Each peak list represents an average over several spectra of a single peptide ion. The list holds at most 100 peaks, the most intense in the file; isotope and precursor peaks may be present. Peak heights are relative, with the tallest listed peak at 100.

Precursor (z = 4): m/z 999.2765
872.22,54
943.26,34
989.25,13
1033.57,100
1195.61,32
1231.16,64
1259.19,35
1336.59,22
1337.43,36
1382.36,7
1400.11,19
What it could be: {"[iTRAQ8plex]-SIVYGGGAAEIAC[Carbamidomethyl]SLAVDAAADK[iTRAQ8plex]YPGVEQYAIR": "low"}
Marked peaks: 872.22 is y(12)^2, 943.26 is y(14)^2, 1195.61 is y(10), 1336.59 is y(22)^2, 1400.11 is b(23)^2

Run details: The sample comes from Arabidopsis thaliana. Fragmentation = CID. The fragment scans are low resolution (about ±0.5 m/z).